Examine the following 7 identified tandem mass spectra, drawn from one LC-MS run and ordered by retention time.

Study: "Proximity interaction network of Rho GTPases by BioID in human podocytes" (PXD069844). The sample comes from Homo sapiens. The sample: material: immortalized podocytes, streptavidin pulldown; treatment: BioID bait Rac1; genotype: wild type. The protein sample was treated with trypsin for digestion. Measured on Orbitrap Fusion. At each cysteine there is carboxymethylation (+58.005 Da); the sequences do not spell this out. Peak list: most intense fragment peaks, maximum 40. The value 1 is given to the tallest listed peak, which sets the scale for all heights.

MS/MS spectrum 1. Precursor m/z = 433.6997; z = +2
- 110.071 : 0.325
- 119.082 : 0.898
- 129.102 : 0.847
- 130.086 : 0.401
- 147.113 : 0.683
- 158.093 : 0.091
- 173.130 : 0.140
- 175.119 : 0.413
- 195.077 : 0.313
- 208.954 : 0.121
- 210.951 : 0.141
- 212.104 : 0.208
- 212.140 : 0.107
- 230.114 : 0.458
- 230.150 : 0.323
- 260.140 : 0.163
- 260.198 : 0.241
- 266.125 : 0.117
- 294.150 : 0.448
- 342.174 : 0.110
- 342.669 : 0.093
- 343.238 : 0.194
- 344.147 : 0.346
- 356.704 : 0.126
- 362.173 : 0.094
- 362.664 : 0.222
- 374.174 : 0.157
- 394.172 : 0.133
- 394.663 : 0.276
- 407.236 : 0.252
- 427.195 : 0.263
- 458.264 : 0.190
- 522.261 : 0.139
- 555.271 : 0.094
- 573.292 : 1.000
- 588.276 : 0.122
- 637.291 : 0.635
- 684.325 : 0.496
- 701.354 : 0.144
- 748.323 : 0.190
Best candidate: TQDDLM(+15.99)K (secure)
PTMs: oxidation on M6 | Intensity explained: 56% | Backbone bonds with an ion: 5 of 6 | From protein: Band 4.1-like protein 3 (EPB41L3, Q9Y2J2) | Neutral mass: 865.385 Da
Ions assigned:
- 110.071 : 0.325 "n/a"
- 119.082 : 0.898 "n/a"
- 129.102 : 0.847 "y1-H2O"
- 130.086 : 0.401 "y1-NH3"
- 147.113 : 0.683 "y1"
- 158.093 : 0.091 "n/a"
- 173.130 : 0.140 "n/a"
- 175.119 : 0.413 "n/a"
- 195.077 : 0.313 "n/a"
- 208.954 : 0.121 "n/a"
- 210.951 : 0.141 "n/a"
- 212.104 : 0.208 "b2-H2O"
- 212.140 : 0.107 "n/a"
- 230.114 : 0.458 "b2"
- 230.150 : 0.323 "y2-CH4SO"
- 260.140 : 0.163 "n/a"
- 260.198 : 0.241 "n/a"
- 266.125 : 0.117 "n/a"
- 294.150 : 0.448 "y2"
- 342.174 : 0.110 "n/a"
- 342.669 : 0.093 "n/a"
- 343.238 : 0.194 "y3-CH4SO"
- 344.147 : 0.346 "internal DDL"
- 356.704 : 0.126 "n/a"
- 362.173 : 0.094 "n/a"
- 362.664 : 0.222 "n/a"
- 374.174 : 0.157 "y6-H2O(2+)"
- 394.172 : 0.133 "n/a"
- 394.663 : 0.276 "n/a"
- 407.236 : 0.252 "y3"
- 427.195 : 0.263 "n/a"
- 458.264 : 0.190 "y4-CH4SO"
- 522.261 : 0.139 "y4"
- 555.271 : 0.094 "n/a"
- 573.292 : 1.000 "y5-CH4SO"
- 588.276 : 0.122 "n/a"
- 637.291 : 0.635 "y5"
- 684.325 : 0.496 "n/a"
- 701.354 : 0.144 "y6-CH4SO"
- 748.323 : 0.190 "y6-NH3"

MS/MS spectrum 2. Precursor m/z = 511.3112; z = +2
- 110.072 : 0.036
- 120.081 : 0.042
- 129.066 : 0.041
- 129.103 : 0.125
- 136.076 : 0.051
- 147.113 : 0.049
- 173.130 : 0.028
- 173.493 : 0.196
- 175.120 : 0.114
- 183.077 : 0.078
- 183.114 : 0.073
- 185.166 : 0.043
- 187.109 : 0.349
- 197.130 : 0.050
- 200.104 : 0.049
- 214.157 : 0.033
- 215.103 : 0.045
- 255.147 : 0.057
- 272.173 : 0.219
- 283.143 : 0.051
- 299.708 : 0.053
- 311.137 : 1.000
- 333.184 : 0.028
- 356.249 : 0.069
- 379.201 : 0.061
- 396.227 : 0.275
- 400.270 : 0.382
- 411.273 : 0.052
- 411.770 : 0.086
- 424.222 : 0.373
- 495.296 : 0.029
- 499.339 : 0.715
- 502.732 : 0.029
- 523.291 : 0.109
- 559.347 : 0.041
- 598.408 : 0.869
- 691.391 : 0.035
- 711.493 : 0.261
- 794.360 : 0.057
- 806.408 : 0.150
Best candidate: (-17.03)-QAQIVVKPR (secure)
PTMs: cyclisation to pyroglutamate on the N-terminus | Intensity explained: 75% | Backbone bonds with an ion: 7 of 8 | From protein: Coiled-coil domain-containing protein 43 (CCDC43, Q96MW1) | Neutral mass: 1020.608 Da
Ions assigned:
- 110.072 : 0.036 "n/a"
- 120.081 : 0.042 "n/a"
- 129.066 : 0.041 "n/a"
- 129.103 : 0.125 "n/a"
- 136.076 : 0.051 "n/a"
- 147.113 : 0.049 "n/a"
- 173.130 : 0.028 "n/a"
- 173.493 : 0.196 "n/a"
- 175.120 : 0.114 "y1"
- 183.077 : 0.078 "b2"
- 183.114 : 0.073 "n/a"
- 185.166 : 0.043 "n/a"
- 187.109 : 0.349 "n/a"
- 197.130 : 0.050 "n/a"
- 200.104 : 0.049 "internal AQ"
- 214.157 : 0.033 "n/a"
- 215.103 : 0.045 "n/a"
- 255.147 : 0.057 "y2-NH3"
- 272.173 : 0.219 "y2"
- 283.143 : 0.051 "a3"
- 299.708 : 0.053 "y5(2+)"
- 311.137 : 1.000 "b3"
- 333.184 : 0.028 "n/a"
- 356.249 : 0.069 "y6(2+)"
- 379.201 : 0.061 "n/a"
- 396.227 : 0.275 "a4"
- 400.270 : 0.382 "y3"
- 411.273 : 0.052 "n/a"
- 411.770 : 0.086 "y7-NH3(2+)"
- 424.222 : 0.373 "b4"
- 495.296 : 0.029 "a5"
- 499.339 : 0.715 "y4"
- 502.732 : 0.029 "n/a"
- 523.291 : 0.109 "b5"
- 559.347 : 0.041 "n/a"
- 598.408 : 0.869 "y5"
- 691.391 : 0.035 "n/a"
- 711.493 : 0.261 "y6"
- 794.360 : 0.057 "n/a"
- 806.408 : 0.150 "n/a"

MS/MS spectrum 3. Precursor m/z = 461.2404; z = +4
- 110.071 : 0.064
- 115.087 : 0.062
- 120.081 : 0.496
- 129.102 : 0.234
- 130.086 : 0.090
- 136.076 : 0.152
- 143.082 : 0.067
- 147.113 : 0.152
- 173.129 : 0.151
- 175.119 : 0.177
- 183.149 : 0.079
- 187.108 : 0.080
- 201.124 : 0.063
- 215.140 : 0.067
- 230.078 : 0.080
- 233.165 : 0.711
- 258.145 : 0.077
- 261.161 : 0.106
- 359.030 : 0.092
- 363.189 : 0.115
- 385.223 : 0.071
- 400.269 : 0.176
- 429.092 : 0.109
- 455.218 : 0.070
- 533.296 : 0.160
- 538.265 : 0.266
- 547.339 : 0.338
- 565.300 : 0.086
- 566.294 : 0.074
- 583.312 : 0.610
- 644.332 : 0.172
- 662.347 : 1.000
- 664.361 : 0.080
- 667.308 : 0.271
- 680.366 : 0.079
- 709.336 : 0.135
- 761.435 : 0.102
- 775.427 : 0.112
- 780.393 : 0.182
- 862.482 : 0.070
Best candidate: KPIEDPANDTVDFPKR (probable)
PTMs: none | Intensity explained: 34% | Backbone bonds with an ion: 7 of 15 | From protein: Catenin delta-1 (CTNND1, O60716) | Neutral mass: 1840.932 Da
Ions assigned:
- 110.071 : 0.064 "n/a"
- 115.087 : 0.062 "n/a"
- 120.081 : 0.496 "F immonium"
- 129.102 : 0.234 "n/a"
- 130.086 : 0.090 "n/a"
- 136.076 : 0.152 "n/a"
- 143.082 : 0.067 "n/a"
- 147.113 : 0.152 "n/a"
- 173.129 : 0.151 "internal TV-CO"
- 175.119 : 0.177 "y1"
- 183.149 : 0.079 "n/a"
- 187.108 : 0.080 "n/a"
- 201.124 : 0.063 "internal TV"
- 215.140 : 0.067 "n/a"
- 230.078 : 0.080 "internal ND"
- 233.165 : 0.711 "n/a"
- 258.145 : 0.077 "n/a"
- 261.161 : 0.106 "n/a"
- 359.030 : 0.092 "n/a"
- 363.189 : 0.115 "n/a"
- 385.223 : 0.071 "n/a"
- 400.269 : 0.176 "y3"
- 429.092 : 0.109 "n/a"
- 455.218 : 0.070 "internal PIED"
- 533.296 : 0.160 "n/a"
- 538.265 : 0.266 "n/a"
- 547.339 : 0.338 "y4"
- 565.300 : 0.086 "b5-H2O"
- 566.294 : 0.074 "n/a"
- 583.312 : 0.610 "b5"
- 644.332 : 0.172 "n/a"
- 662.347 : 1.000 "n/a"
- 664.361 : 0.080 "n/a"
- 667.308 : 0.271 "n/a"
- 680.366 : 0.079 "b6"
- 709.336 : 0.135 "n/a"
- 761.435 : 0.102 "y6"
- 775.427 : 0.112 "n/a"
- 780.393 : 0.182 "n/a"
- 862.482 : 0.070 "y7"

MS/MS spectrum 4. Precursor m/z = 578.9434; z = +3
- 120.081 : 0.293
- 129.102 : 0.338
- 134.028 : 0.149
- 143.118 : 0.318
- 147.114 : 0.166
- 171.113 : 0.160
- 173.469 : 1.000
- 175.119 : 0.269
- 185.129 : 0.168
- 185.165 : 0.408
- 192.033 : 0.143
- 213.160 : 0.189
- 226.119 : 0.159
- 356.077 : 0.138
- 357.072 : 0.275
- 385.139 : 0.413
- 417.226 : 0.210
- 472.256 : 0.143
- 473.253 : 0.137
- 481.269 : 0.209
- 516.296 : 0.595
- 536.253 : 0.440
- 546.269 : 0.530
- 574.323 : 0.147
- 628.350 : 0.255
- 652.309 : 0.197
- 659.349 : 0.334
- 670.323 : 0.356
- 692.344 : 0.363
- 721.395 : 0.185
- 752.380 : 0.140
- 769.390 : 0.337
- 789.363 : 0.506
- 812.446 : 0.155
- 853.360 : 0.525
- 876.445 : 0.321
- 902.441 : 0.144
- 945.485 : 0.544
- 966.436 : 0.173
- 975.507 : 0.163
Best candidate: TAGPQSQVLCGVVM(+15.99)DR (probable)
PTMs: oxidation on M14 | Intensity explained: 33% | Backbone bonds with an ion: 6 of 15 | From protein: Alpha-adducin (ADD1, P35611) | Neutral mass: 1733.808 Da
Ions assigned:
- 120.081 : 0.293 "n/a"
- 129.102 : 0.338 "n/a"
- 134.028 : 0.149 "n/a"
- 143.118 : 0.318 "n/a"
- 147.114 : 0.166 "n/a"
- 171.113 : 0.160 "n/a"
- 173.469 : 1.000 "n/a"
- 175.119 : 0.269 "y1"
- 185.129 : 0.168 "n/a"
- 185.165 : 0.408 "n/a"
- 192.033 : 0.143 "n/a"
- 213.160 : 0.189 "n/a"
- 226.119 : 0.159 "internal AGP"
- 356.077 : 0.138 "n/a"
- 357.072 : 0.275 "n/a"
- 385.139 : 0.413 "n/a"
- 417.226 : 0.210 "n/a"
- 472.256 : 0.143 "y4-CH4SO"
- 473.253 : 0.137 "n/a"
- 481.269 : 0.209 "n/a"
- 516.296 : 0.595 "n/a"
- 536.253 : 0.440 "y4"
- 546.269 : 0.530 "n/a"
- 574.323 : 0.147 "n/a"
- 628.350 : 0.255 "y6-CH4SO"
- 652.309 : 0.197 "b7-H2O"
- 659.349 : 0.334 "n/a"
- 670.323 : 0.356 "b7"
- 692.344 : 0.363 "y6"
- 721.395 : 0.185 "n/a"
- 752.380 : 0.140 "n/a"
- 769.390 : 0.337 "b8"
- 789.363 : 0.506 "y7-CH4SO"
- 812.446 : 0.155 "n/a"
- 853.360 : 0.525 "y7"
- 876.445 : 0.321 "n/a"
- 902.441 : 0.144 "y8-CH4SO"
- 945.485 : 0.544 "n/a"
- 966.436 : 0.173 "y8"
- 975.507 : 0.163 "n/a"

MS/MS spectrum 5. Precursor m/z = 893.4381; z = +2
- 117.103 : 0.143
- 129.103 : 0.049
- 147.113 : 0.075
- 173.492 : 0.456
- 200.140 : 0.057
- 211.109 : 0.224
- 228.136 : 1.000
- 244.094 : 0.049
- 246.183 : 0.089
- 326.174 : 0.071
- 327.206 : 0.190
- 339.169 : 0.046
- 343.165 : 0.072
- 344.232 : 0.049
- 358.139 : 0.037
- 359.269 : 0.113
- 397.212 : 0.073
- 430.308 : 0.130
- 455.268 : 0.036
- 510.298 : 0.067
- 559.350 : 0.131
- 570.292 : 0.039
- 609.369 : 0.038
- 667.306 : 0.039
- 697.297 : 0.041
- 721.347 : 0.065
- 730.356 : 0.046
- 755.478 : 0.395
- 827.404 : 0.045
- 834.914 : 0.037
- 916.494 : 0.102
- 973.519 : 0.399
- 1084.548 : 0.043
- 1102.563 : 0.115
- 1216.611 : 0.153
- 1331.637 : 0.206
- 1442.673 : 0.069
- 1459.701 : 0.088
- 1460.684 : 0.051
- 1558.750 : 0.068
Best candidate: VQVQDNEGCPVEALVK (secure)
PTMs: only the fixed ones | Intensity explained: 84% | Backbone bonds with an ion: 13 of 15 | From protein: Filamin-A (FLNA, P21333) | Neutral mass: 1784.862 Da
Ions assigned:
- 117.103 : 0.143 "n/a"
- 129.103 : 0.049 "y1-H2O"
- 147.113 : 0.075 "y1"
- 173.492 : 0.456 "n/a"
- 200.140 : 0.057 "a2"
- 211.109 : 0.224 "b2-NH3"
- 228.136 : 1.000 "b2"
- 244.094 : 0.049 "internal QD"
- 246.183 : 0.089 "y2"
- 326.174 : 0.071 "internal PVE"
- 327.206 : 0.190 "b3"
- 339.169 : 0.046 "n/a"
- 343.165 : 0.072 "internal VQD"
- 344.232 : 0.049 "n/a"
- 358.139 : 0.037 "internal QDN"
- 359.269 : 0.113 "y3"
- 397.212 : 0.073 "internal PVEA"
- 430.308 : 0.130 "y4"
- 455.268 : 0.036 "b4"
- 510.298 : 0.067 "internal PVEAL"
- 559.350 : 0.131 "y5"
- 570.292 : 0.039 "b5"
- 609.369 : 0.038 "internal PVEALV"
- 667.306 : 0.039 "b6-NH3"
- 697.297 : 0.041 "n/a"
- 721.347 : 0.065 "y13-H2O(2+)"
- 730.356 : 0.046 "y13(2+)"
- 755.478 : 0.395 "y7"
- 827.404 : 0.045 "n/a"
- 834.914 : 0.037 "y15-H2O(2+)"
- 916.494 : 0.102 "y8"
- 973.519 : 0.399 "y9"
- 1084.548 : 0.043 "y10-H2O"
- 1102.563 : 0.115 "y10"
- 1216.611 : 0.153 "y11"
- 1331.637 : 0.206 "y12"
- 1442.673 : 0.069 "y13-NH3"
- 1459.701 : 0.088 "y13"
- 1460.684 : 0.051 "n/a"
- 1558.750 : 0.068 "y14"

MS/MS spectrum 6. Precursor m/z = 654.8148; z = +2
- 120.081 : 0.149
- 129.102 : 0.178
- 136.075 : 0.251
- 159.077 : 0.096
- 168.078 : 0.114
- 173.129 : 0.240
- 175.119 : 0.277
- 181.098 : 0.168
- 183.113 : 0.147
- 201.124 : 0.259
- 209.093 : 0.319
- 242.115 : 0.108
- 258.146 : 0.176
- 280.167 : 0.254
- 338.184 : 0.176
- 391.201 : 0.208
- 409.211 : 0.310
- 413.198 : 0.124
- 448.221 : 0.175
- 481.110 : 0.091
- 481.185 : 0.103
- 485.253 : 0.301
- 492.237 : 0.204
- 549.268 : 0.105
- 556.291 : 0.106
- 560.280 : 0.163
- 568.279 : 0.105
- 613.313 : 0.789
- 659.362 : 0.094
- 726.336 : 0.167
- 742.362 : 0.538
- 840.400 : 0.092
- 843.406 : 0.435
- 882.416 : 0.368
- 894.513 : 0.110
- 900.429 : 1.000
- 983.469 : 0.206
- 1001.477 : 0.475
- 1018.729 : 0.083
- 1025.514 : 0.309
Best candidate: (-17.03)-QPVTGTEGAFYR (secure)
PTMs: cyclisation to pyroglutamate on the N-terminus | Intensity explained: 82% | Backbone bonds with an ion: 10 of 11 | From protein: LIM and cysteine-rich domains protein 1 (LMCD1, Q9NZU5) | Neutral mass: 1307.615 Da
Ions assigned:
- 120.081 : 0.149 "F immonium"
- 129.102 : 0.178 "n/a"
- 136.075 : 0.251 "Y immonium"
- 159.077 : 0.096 "internal TG"
- 168.078 : 0.114 "n/a"
- 173.129 : 0.240 "internal VT-CO"
- 175.119 : 0.277 "y1"
- 181.098 : 0.168 "a2"
- 183.113 : 0.147 "internal VT-H2O"
- 201.124 : 0.259 "internal VT"
- 209.093 : 0.319 "b2"
- 242.115 : 0.108 "n/a"
- 258.146 : 0.176 "internal VTG"
- 280.167 : 0.254 "a3"
- 338.184 : 0.176 "y2"
- 391.201 : 0.208 "b4-H2O"
- 409.211 : 0.310 "b4"
- 413.198 : 0.124 "y7-H2O(2+)"
- 448.221 : 0.175 "b5-H2O"
- 481.110 : 0.091 "n/a"
- 481.185 : 0.103 "n/a"
- 485.253 : 0.301 "y3"
- 492.237 : 0.204 "y9-H2O(2+)"
- 549.268 : 0.105 "b6-H2O"
- 556.291 : 0.106 "y4"
- 560.280 : 0.163 "n/a"
- 568.279 : 0.105 "n/a"
- 613.313 : 0.789 "y5"
- 659.362 : 0.094 "n/a"
- 726.336 : 0.167 "n/a"
- 742.362 : 0.538 "y6"
- 840.400 : 0.092 "n/a"
- 843.406 : 0.435 "y7"
- 882.416 : 0.368 "y8-H2O"
- 894.513 : 0.110 "n/a"
- 900.429 : 1.000 "y8"
- 983.469 : 0.206 "y9-H2O"
- 1001.477 : 0.475 "y9"
- 1018.729 : 0.083 "n/a"
- 1025.514 : 0.309 "n/a"

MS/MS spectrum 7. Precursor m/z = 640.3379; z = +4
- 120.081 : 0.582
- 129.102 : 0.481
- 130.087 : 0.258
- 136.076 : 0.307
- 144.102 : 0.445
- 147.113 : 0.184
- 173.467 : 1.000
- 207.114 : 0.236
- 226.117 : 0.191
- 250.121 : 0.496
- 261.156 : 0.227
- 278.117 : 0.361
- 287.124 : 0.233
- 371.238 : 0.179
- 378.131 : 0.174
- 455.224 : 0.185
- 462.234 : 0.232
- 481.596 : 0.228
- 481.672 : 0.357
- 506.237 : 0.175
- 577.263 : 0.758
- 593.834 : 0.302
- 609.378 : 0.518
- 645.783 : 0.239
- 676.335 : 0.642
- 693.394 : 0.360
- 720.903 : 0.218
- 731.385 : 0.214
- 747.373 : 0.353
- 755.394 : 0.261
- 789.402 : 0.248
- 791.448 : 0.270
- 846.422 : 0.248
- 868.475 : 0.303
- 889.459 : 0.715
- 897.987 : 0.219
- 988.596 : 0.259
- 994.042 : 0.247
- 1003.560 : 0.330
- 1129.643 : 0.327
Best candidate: ILRPGGCLFLKEPVETAVDNNSK (probable)
PTMs: only the fixed ones | Intensity explained: 36% | Backbone bonds with an ion: 9 of 22 | From protein: Anamorsin (CIAPIN1, Q6FI81) | Neutral mass: 2557.322 Da
Ions assigned:
- 120.081 : 0.582 "F immonium"
- 129.102 : 0.481 "y1-H2O"
- 130.087 : 0.258 "y1-NH3"
- 136.076 : 0.307 "n/a"
- 144.102 : 0.445 "n/a"
- 147.113 : 0.184 "y1"
- 173.467 : 1.000 "n/a"
- 207.114 : 0.236 "n/a"
- 226.117 : 0.191 "n/a"
- 250.121 : 0.496 "n/a"
- 261.156 : 0.227 "n/a"
- 278.117 : 0.361 "n/a"
- 287.124 : 0.233 "n/a"
- 371.238 : 0.179 "n/a"
- 378.131 : 0.174 "n/a"
- 455.224 : 0.185 "n/a"
- 462.234 : 0.232 "y4"
- 481.596 : 0.228 "n/a"
- 481.672 : 0.357 "n/a"
- 506.237 : 0.175 "n/a"
- 577.263 : 0.758 "y5"
- 593.834 : 0.302 "n/a"
- 609.378 : 0.518 "n/a"
- 645.783 : 0.239 "n/a"
- 676.335 : 0.642 "y6"
- 693.394 : 0.360 "b12(2+)"
- 720.903 : 0.218 "n/a"
- 731.385 : 0.214 "n/a"
- 747.373 : 0.353 "y7"
- 755.394 : 0.261 "b7"
- 789.402 : 0.248 "n/a"
- 791.448 : 0.270 "b14(2+)"
- 846.422 : 0.248 "n/a"
- 868.475 : 0.303 "b8"
- 889.459 : 0.715 "n/a"
- 897.987 : 0.219 "b16-NH3(2+)"
- 988.596 : 0.259 "n/a"
- 994.042 : 0.247 "n/a"
- 1003.560 : 0.330 "n/a"
- 1129.643 : 0.327 "n/a"